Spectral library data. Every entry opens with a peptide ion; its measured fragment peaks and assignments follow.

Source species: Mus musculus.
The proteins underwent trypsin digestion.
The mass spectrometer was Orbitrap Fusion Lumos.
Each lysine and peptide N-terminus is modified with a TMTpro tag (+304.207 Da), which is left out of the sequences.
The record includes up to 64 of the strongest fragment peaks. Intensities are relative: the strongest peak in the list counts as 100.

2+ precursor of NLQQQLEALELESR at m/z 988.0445
175.119	52	y_1
230.170	34	?
245.124	14	y_2-NH3
262.151	77	y_2
305.214	25	cleaved tag
319.193	48	?
323.224	12	?
336.220	23	?
353.182	9	?
391.262	10	a_1
406.224	12	?
419.256	75	b_1
447.251	52	?
458.762	17	?
504.276	44	y_4
504.344	23	a_2
515.305	9	?
532.341	35	b_2
549.366	10	?
551.319	24	?
560.336	26	?
581.364	17	?
615.345	10	?
632.402	9	a_3
633.321	14	y_5
660.398	33	b_3
664.406	9	?
788.457	34	b_4
817.440	70	y_7
844.464	24	?
916.516	33	b_5
946.486	20	y_8
1029.598	21	b_6
1059.565	30	y_9
1130.637	14	?
1131.636	41	?
1141.593	10	?
1158.642	24	b_7
1170.601	14	y_10-NH3
1187.624	37	y_10
1229.676	27	b_8
1268.714	8	?
1298.658	20	y_11-NH3
1315.679	33	y_11
1342.768	9	b_9
1425.753	12	?
1426.710	12	y_12-NH3
1443.734	42	y_12
1471.803	9	b_10
1556.824	29	y_13
1591.810	9	?
1670.873	10	?
1743.894	9	?
1745.898	14	?
1785.934	9	?
1797.905	16	?
1799.933	11	?
1800.937	24	?
1813.929	39	?
1814.934	100	?
1843.907	10	?
1845.944	10	?
1848.959	11	?
1957.071	21	?
How sure: confident

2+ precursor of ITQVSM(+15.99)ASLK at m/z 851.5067
175.118	10	?
230.113	7	?
230.169	41	?
232.176	6	?
233.179	14	?
289.161	24	?
305.214	45	cleaved tag
388.287	8	?
390.303	38	a_1
418.298	81	b_1
420.240	23	?
451.319	76	y_1
475.319	10	?
519.345	29	b_2
564.403	26	y_2
576.366	12	?
588.332	7	?
598.388	8	?
619.409	11	a_3
629.392	9	b_3-H2O
647.403	51	b_3
651.435	33	y_3
659.403	7	?
718.477	19	a_4
722.472	28	y_4
746.471	47	b_4
771.309	21	?
779.492	15	?
800.448	6	?
805.508	28	a_5
815.493	5	b_5-H2O
833.503	30	b_5
856.389	54	?
892.540	41	y_6-CH4SO
898.530	6	?
916.539	13	b_6-CH4SO
920.386	8	?
956.541	12	y_6
980.539	6	b_6
987.577	14	b_7-CH4SO
991.608	18	y_7-CH4SO
1051.573	8	b_7
1074.608	16	b_8-CH4SO
1105.530	6	?
1119.666	9	y_8-CH4SO
1120.408	8	?
1127.554	11	?
1138.605	6	b_8
1150.355	7	?
1169.682	10	?
1187.693	7	b_9-CH4SO
1190.543	11	?
1220.714	25	y_9-CH4SO
1235.441	11	?
1284.713	7	y_9
1333.798	6	?
1408.847	7	?
1476.871	14	?
1477.869	34	?
1541.849	12	?
1547.852	15	?
1569.598	8	?
1619.994	5	?
1638.004	100	?
How sure: confident

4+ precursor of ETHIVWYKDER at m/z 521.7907
110.071	50	imm(H)
111.055	2	?
159.091	4	imm(W)
175.118	18	y_1
185.164	3	?
211.119	3	TH-CO internal
223.155	3	?
232.176	2	?
239.113	4	TH internal
286.153	3	y_2-H2O
287.134	3	y_2-NH3
304.161	71	y_2
305.214	8	cleaved tag
323.225	4	?
352.198	2	THI internal
355.170	4	?
388.288	3	?
404.283	3	?
406.262	4	a_1
428.764	2	?
433.689	3	?
434.257	25	b_1
439.690	3	?
451.319	5	?
459.301	3	?
459.332	10	?
491.278	8	?
507.310	6	a_2
513.215	2	?
548.336	3	KD internal
600.342	5	?
626.358	5	?
628.336	2	?
644.368	66	a_3
654.352	13	b_3-H2O
672.363	100	b_3
701.443	3	?
720.334	2	?
757.451	4	a_4
785.447	20	b_4
851.491	3	y_4
859.435	3	?
884.516	8	b_5
897.478	12	WYKD internal
996.546	13	y_5-H2O
1014.552	12	y_5
1040.497	5	?
1069.601	57	?
1109.627	3	?
1125.560	2	?
1138.564	3	?
1139.565	7	?
1159.734	4	?
1200.632	23	y_6
1241.739	4	?
1252.646	3	?
1255.653	2	?
1299.702	41	y_7
1402.875	15	?
1412.785	18	y_8
1421.792	7	?
1549.865	14	?
1564.010	62	?
1925.015	2	?
How sure: confident

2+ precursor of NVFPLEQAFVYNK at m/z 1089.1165
120.080	2	imm(F)
183.149	5	PL-CO internal
211.143	6	PL internal
230.170	18	?
232.176	4	?
233.180	8	?
305.214	23	cleaved tag
311.134	3	?
319.193	5	?
340.186	14	PLE internal
347.171	2	QAF internal
357.213	3	?
381.727	3	?
388.287	15	?
391.262	9	a_1
418.252	3	?
419.256	84	b_1
451.319	34	y_1
468.244	12	PLEQ internal
487.255	3	FPLE internal
490.330	39	a_2
511.286	2	?
517.327	3	?
518.325	84	b_2
539.281	11	PLEQA internal
548.336	4	y_2-NH3
565.362	33	y_2
621.402	3	?
637.398	26	a_3
648.367	3	b_3-NH3
658.354	5	?
664.389	3	?
665.392	100	b_3
686.349	14	PLEQAF internal
711.399	3	y_3-NH3
728.424	53	y_3
757.420	3	?
762.448	4	b_4
785.418	8	?
827.493	22	y_4
847.532	5	a_5
875.528	16	b_5
932.481	3	?
948.481	3	?
974.561	17	y_5
1004.571	21	b_6
1021.596	3	?
1045.596	14	y_6
1048.578	2	?
1132.630	16	b_7
1156.630	4	y_7-NH3
1173.655	9	y_7
1203.667	20	b_8
1284.680	3	y_8-H2O
1302.698	5	y_8
1322.740	3	a_9
1333.718	3	b_9-NH3
1350.736	14	b_9
1449.802	9	b_10
1495.815	5	y_10-NH3
1512.834	20	y_10
1612.862	2	b_11
1659.901	5	y_11
2160.194	3	?
How sure: confident

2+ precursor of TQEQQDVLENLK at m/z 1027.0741
169.133	8	?
173.149	7	?
175.119	7	?
179.169	6	?
197.128	7	?
230.170	66	?
232.177	11	?
248.194	6	?
305.214	58	cleaved tag
319.194	6	?
326.171	11	?
362.236	8	?
364.252	13	?
388.288	22	?
392.246	53	?
406.262	25	b_1
451.283	15	?
451.320	100	y_1
461.267	11	?
479.278	58	?
534.320	21	b_2
564.404	25	y_2
580.362	23	?
635.369	7	a_3
647.404	18	?
663.364	32	b_3
675.399	28	?
678.446	27	y_3
694.405	42	?
791.421	25	b_4
804.441	43	?
807.488	36	y_4
919.480	13	b_5
920.574	21	y_5
939.506	6	?
956.487	14	?
967.503	19	?
1019.643	18	y_6
1034.506	80	b_6
1068.533	6	?
1085.526	11	?
1096.546	23	?
1105.577	7	a_7
1133.575	39	b_7
1134.682	6	?
1218.552	8	?
1245.545	15	?
1246.664	17	b_8
1248.587	7	?
1249.596	17	?
1262.726	8	y_8
1358.644	7	?
1375.701	19	b_9
1378.642	10	?
1472.701	6	?
1489.745	11	b_10
1574.759	17	?
1602.722	8	?
1661.786	6	?
1879.970	10	?
1891.940	9	?
1896.935	20	?
1900.000	9	?
2036.114	12	?
How sure: confident